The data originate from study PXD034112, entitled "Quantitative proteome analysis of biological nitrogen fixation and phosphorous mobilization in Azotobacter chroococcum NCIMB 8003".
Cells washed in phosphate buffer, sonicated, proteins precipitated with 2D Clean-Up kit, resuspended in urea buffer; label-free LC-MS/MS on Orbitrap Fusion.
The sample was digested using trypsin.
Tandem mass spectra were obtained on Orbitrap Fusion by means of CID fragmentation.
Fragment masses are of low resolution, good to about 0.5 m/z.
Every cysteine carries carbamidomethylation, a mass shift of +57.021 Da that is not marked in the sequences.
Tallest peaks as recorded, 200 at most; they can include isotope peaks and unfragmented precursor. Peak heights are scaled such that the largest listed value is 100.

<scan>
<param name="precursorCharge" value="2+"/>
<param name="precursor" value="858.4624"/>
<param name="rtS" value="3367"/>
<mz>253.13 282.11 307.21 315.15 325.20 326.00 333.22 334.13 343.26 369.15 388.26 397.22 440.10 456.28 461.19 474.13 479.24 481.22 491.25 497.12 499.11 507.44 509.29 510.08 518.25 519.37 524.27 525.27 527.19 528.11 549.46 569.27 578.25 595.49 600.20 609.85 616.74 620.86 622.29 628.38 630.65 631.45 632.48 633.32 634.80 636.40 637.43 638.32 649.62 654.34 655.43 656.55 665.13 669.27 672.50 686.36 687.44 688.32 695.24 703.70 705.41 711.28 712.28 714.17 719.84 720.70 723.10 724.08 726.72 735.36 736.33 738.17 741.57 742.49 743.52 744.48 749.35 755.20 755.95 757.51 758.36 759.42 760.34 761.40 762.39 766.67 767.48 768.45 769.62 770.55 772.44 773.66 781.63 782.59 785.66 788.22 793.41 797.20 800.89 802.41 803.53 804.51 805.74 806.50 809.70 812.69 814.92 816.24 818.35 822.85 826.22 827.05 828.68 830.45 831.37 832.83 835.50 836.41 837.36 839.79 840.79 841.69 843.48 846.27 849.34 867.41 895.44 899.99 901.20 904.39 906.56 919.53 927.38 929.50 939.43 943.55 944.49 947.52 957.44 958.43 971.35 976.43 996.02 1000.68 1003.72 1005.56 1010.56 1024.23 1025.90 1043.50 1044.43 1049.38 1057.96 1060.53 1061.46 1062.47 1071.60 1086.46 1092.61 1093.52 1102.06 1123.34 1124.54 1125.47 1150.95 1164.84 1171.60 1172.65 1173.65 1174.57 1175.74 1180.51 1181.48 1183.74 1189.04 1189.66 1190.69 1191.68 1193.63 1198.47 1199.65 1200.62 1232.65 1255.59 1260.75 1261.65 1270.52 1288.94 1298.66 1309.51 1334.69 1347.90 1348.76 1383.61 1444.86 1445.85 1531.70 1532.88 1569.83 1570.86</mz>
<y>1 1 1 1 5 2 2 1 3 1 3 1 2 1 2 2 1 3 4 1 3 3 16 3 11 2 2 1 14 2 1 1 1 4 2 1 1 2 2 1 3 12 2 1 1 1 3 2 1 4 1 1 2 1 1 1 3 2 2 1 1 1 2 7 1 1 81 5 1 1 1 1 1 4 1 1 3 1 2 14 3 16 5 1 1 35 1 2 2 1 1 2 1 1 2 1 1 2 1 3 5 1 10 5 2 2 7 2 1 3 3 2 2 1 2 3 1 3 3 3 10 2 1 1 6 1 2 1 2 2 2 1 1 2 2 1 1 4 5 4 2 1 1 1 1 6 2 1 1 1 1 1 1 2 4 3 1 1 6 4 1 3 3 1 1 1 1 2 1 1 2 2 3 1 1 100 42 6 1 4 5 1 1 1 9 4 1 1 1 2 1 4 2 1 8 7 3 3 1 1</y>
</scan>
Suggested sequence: SPSPSAPSFVQIGQSVK [0.99]
Modified residues: none; Chemical formula: C76H122N20O25; Precursor error: +12.4 ppm; Precursor neutral mass: 1714.910 Da; Residues whose order the peaks leave open: P4-S5, F9-V10, G13-K17
Ion assignments: b6-H2O 509.29; y5 518.25; y5 M+1 519.37; b6 527.19; b6 M+1 528.11; y6 631.45; y6 M+1 632.48; y14++ 723.10; y7-NH3 742.49; y7-NH3 M+1 743.52; y15-H2O++ 757.51; y7 759.42; y7 M+1 760.34; y15++ 766.67; y16++ 814.92; b10-H2O 939.43; b10 957.44; b10 M+1 958.43; y9 1005.56; y10 1092.61; y10 M+1 1093.52; b12-NH3 1181.48; y11 1189.66; y11 M+1 1190.69; b12 1198.47; y12 1260.75; y12 M+1 1261.65; y14 1444.86; y14 M+1 1445.85